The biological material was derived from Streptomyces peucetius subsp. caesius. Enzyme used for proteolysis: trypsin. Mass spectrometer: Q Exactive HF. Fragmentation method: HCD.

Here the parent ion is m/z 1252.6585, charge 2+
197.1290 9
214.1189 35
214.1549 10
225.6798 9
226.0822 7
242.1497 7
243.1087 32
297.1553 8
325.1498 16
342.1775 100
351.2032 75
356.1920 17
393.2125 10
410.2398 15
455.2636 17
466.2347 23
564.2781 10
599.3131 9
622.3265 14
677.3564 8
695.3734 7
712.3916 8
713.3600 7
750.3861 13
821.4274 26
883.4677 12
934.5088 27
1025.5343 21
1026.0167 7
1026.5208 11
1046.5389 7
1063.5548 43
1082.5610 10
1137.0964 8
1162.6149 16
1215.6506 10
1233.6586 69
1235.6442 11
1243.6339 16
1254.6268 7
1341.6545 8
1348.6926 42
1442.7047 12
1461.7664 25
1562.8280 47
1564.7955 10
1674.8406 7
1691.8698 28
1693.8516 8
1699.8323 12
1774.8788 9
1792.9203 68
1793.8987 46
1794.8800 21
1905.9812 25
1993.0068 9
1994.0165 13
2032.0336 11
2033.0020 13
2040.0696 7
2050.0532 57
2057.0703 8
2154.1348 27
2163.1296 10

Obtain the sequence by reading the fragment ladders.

Precursor m/z = 1252.6585, charge = 2+, neutral mass = 2503.302 Da.

y ions read from the C-terminal end; the starting point is water plus a proton (19.018):
y 351.2032: +332.1854 = an open gap
y 466.2347: +115.0315 = tentatively D
y 622.3265: +156.0918 = R
y 750.3861: +128.0596 = Q
y 821.4274: +71.0413 = A
y 934.5088: +113.0814 = L/I
y 1063.5548: +129.0460 = E
y 1162.6149: +99.0601 = V
y 1233.6586: +71.0437 = A
y 1348.6926: +115.0340 = D
y 1461.7664: +113.0738 = L/I
y 1562.8280: +101.0616 = T
y 1691.8698: +129.0418 = E
y 1792.9203: +101.0505 = T
y 2050.0532: +257.1329 = a gap consistent with A + W, or E + K, or R + T
y 2163.1296: +113.0764 = L/I
From the last y ion to the intact peptide (MH+): 341.18 = an open gap

Series: b; read from: N-terminus; start: a proton (1.007):
b2 214.1189: +213.1116 = a gap consistent with G + R, or N + V
b3 342.1775: +128.0586 = Q
b4 455.2636: +113.0861 = L/I
b6 599.3131: +144.0495 = a gap consistent with G + S
b7 712.3916: +113.0785 = L/I

That gives (213.1116 Da)QL(144.0495 Da)LTETLDAVELAQR(115.0315 Da)(332.1854 Da); these steps do not settle the rest. I and L are not distinguished.

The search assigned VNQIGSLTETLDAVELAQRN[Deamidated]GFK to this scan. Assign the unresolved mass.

213.1116 = VN (calculated 213.111)
144.0495 = GS (calculated 144.053)
115.0315 = N[Deamidated] (calculated 115.027)
332.1854 = GFK (calculated 332.185)
The whole peptide comes to 2503.292 Da, against 2503.302 measured.

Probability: 0.99
Fragment matches: b2 at 214.1189, internal-QI-CO at 214.1549, internal-QI at 242.1497, internal-NQ at 243.1087, b3-NH3 at 325.1498, b3 at 342.1775, y3 at 351.2032, internal-NQI at 356.1920, b4 at 455.2636, y4 at 466.2347, b6 at 599.3131, y5 at 622.3265, b7-NH3 at 695.3734, b7 at 712.3916, y6 at 750.3861, y7 at 821.4274, y8 at 934.5088, y19^2+ at 1025.5343, b10-NH3 at 1026.5208, y9-NH3 at 1046.5389, y9 at 1063.5548, y21-H2O^2+ at 1137.0964, y10 at 1162.6149, y11-H2O at 1215.6506, y11 at 1233.6586, precursor-H2O^2+ at 1243.6339, b12-NH3 at 1254.6268, y12 at 1348.6926, y13 at 1461.7664, y14 at 1562.8280, y15-NH3 at 1674.8406, y15 at 1691.8698, y16-H2O at 1774.8788, y16 at 1792.9203, y17 at 1905.9812, y18 at 1993.0068, y18 13C at 1994.0165, y19-H2O at 2032.0336, y19-NH3 at 2033.0020, y19 at 2050.0532, b20 at 2154.1348, y20 at 2163.1296